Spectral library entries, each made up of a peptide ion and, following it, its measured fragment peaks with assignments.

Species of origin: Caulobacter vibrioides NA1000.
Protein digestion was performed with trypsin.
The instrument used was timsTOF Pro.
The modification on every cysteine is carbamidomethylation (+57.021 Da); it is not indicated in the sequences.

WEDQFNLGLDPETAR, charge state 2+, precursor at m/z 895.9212
288.132 2 a_2
299.103 2
316.130 6 b_2
347.205 6 y_3
355.131 2
391.161 3 internal-DQF
414.133 6
431.155 9 b_3
448.184 7
476.249 2 y_4
505.207 3 internal-DQFN
514.198 2
520.209 3
532.229 2
542.188 8 b_4-NH3
556.270 3 y_5-NH3
559.215 12 b_4
573.301 73 y_5
599.279 2
601.261 2
616.227 2
618.289 4
661.266 2
671.244 2
671.299 3 y_6-NH3
678.291 4 a_5
688.273 2 b_5-H2O
688.325 33 y_6
689.255 4 b_5-NH3
706.287 14 b_5
729.328 2
738.358 3 y_13^2
747.329 3
758.286 2
775.302 4
785.284 7
786.339 2
801.409 11 y_7
803.299 10 b_6-NH3
820.327 10 b_6
858.431 57 y_8
868.417 3
905.415 4 a_7
916.383 10 b_7-NH3
933.414 18 b_7
971.514 16 y_9
973.412 3 b_8-NH3
990.425 3 b_8
1085.560 20 y_10
1086.492 5 b_9-NH3
1089.548 3
1103.528 4 b_9
1201.521 2 b_10-NH3
1218.540 8 b_10
1232.629 8 y_11
1360.692 2 y_12
1475.711 4 y_13
1609.703 2
1645.769 2
1739.741 2
1756.780 5
1772.810 28
1789.759 2
1790.834 100 precursor
Certainty: firm, 99%

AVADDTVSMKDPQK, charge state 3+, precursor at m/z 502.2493
226.117 6 internal-PQ
274.101 6
296.084 8
303.117 7
332.107 38 internal-DDT
337.186 16
350.162 14
354.211 10 y_3-H2O
355.188 6
357.163 10
371.115 7
372.208 11
372.223 100 y_3
375.149 6
385.134 6
386.137 16
397.726 9
403.142 12
403.186 6 internal-DTVS
457.210 11
462.208 12
469.239 20 y_4-H2O
472.213 6
475.219 6
484.211 11
487.249 18 y_4
518.264 7
538.290 6
561.269 17
574.788 7 y_10^2
575.289 7 y_10^2 13C
579.772 6
589.247 8
597.333 6 y_5-H2O
600.312 7
604.210 6
615.350 16 y_5
631.240 6
638.294 9
645.802 7
657.411 7
659.817 8
662.326 6
664.308 7
667.818 63 y_12^2
671.326 6
687.313 15
718.865 6
721.283 6
746.382 13 y_6
762.383 6
798.311 6
833.419 60 y_7
835.414 8
869.403 6
892.371 32
932.487 26 y_8
945.415 6
963.402 17
1033.534 11 y_9
1117.479 8
1148.564 10 y_10
1206.533 9
1263.588 34 y_11
Certainty: firm, 99%

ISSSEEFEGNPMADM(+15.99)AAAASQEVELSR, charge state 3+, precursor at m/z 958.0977
234.111 8
375.235 27 y_3
415.167 14 internal-PMAD
430.729 7 y_7^2
474.248 9 y_8^2
504.239 14 b_5
504.277 40 y_4
520.188 12
545.279 10 y_10^2
547.215 11
562.200 11 internal-PMADM(+15.99)
564.202 8
580.801 55 y_11^2
603.348 35 y_5
633.242 46 internal-PMADM(+15.99)A
633.272 32 b_6
732.387 35 y_6
775.308 22
846.345 10
848.832 8
860.448 35 y_7
909.382 12 b_8
927.884 18
933.379 8
938.428 13
946.385 8
947.479 100 y_8
966.388 15
1006.911 9
1018.517 96 y_9
1053.449 9
1061.466 9
1064.434 8
1080.453 33 b_10
1081.451 37 b_10 13C
1089.551 62 y_10
1113.839 8
1120.510 11 y_21^2
1160.587 27 y_11
1177.008 9
1185.028 10 y_22^2
1308.537 9 b_12
1559.691 24
1641.643 14 b_15
1712.675 45 b_16
1723.651 12
1775.839 15
1783.725 46 b_17
1792.826 99 y_17
1854.745 27
1854.758 28 b_18
1903.178 14
1925.807 17 b_19
1963.888 18 y_19
2092.926 27 y_20
2241.005 14
2269.925 24 b_22
2498.089 16 y_23
2687.280 22
2690.241 56
2808.280 18
2838.247 16
2854.253 22
2874.359 18
Certainty: good, 95%
Runners-up: ISSSEEFEGNPM(+15.99)ADMAAAASQEVELSR (speculative, 5%)